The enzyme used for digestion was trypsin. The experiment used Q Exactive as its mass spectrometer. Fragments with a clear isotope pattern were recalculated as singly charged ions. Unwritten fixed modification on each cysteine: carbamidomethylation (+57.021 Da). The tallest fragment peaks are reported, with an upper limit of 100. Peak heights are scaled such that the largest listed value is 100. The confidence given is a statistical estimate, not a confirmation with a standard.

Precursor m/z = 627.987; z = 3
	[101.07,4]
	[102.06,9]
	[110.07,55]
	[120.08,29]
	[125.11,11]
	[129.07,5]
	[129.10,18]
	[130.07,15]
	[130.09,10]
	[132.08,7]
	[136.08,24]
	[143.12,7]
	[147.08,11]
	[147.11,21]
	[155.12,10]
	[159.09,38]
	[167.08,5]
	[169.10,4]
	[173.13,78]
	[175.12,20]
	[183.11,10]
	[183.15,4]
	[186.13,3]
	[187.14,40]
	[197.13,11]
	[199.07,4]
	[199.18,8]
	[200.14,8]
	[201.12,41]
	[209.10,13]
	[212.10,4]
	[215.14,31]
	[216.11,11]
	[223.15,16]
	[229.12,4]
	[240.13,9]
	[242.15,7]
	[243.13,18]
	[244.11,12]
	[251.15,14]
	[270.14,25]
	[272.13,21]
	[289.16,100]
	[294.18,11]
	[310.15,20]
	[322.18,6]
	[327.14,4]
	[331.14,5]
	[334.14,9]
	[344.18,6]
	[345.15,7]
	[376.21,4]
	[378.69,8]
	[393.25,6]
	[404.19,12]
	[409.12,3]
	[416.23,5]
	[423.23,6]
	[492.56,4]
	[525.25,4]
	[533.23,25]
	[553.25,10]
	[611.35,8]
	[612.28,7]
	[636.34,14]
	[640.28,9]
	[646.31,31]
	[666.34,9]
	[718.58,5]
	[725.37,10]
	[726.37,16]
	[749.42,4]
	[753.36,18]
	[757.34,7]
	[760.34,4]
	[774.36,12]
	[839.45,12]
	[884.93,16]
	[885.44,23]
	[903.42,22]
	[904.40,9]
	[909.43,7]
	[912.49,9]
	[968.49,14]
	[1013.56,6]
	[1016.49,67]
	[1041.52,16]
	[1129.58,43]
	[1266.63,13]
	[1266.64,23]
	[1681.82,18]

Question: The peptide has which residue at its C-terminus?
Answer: R (arginine).

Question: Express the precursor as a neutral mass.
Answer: The value is 1880.939 Da, the product of (m/z − 1.00728) and 3.

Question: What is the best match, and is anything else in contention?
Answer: LSGWTAHILEQLEDNR
How sure: 99%
Lower-ranked matches: nothing close

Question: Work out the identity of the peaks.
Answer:
101.07,imm Q
102.06,imm E
110.07,imm H
159.09,imm W
173.13,a2
175.12,y1
183.11,b2-H2O
201.12,b2
209.10,internal AH
215.14,internal LE-CO
216.11,internal GW-CO
223.15,internal HI-CO
240.13,b3-H2O
242.15,internal QL
243.13,internal LE
244.11,internal GW
251.15,internal HI
272.13,y2-NH3
289.16,y2
310.15,internal TAH
322.18,internal AHI
327.14,internal GWT-H2O
331.14,internal SGW
345.15,internal GWT
378.69,y6-H2O++
404.19,y3
423.23,internal TAHI
533.23,y4
646.31,y5
725.37,a7
753.36,b7
757.34,y6-NH3
774.36,y6
884.93,y15++
903.42,y7
1016.49,y8
1129.58,y9
1266.64,y10
1681.82,y14

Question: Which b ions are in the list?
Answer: b2 and b7.

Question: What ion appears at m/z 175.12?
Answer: m/z 175.12 = y1; the last residue (R), charge 1+.

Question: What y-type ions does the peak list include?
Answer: y1, y2, y3, y4, y5, y6, y7, y8, y9, y10, y14 and y15.